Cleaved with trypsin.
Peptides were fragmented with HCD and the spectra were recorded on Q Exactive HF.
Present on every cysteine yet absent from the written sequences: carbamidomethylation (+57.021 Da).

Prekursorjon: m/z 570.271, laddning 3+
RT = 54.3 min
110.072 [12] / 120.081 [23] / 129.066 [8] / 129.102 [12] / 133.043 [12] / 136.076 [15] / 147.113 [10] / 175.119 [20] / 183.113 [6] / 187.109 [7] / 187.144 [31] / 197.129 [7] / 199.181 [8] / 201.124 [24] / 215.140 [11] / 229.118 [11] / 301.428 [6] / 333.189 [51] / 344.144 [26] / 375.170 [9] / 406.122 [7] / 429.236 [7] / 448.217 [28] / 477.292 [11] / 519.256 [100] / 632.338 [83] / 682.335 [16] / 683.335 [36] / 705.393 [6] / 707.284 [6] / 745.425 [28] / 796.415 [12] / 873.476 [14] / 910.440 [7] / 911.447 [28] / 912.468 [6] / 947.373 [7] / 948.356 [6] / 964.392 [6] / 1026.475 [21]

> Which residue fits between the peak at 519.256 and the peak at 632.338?
Measured gap 113.082 versus residue mass 113.084: a match to leucine or isoleucine (L/I).

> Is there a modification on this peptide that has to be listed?
None to report.

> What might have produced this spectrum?
TLCMNSEQILADGTR - 0.99

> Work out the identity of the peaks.
519.26	y5+
632.34	y6+
333.19	y3+
187.14	a2+
448.22	y4+
745.43	y7+
175.12	y1+
873.48	y8+
133.04	imm. C(cam)
215.14	b2+
375.17	b3+
197.13	b2-H2O+
947.37	b8-NH3+
406.12	int CMN
707.28	b6+
964.39	b8+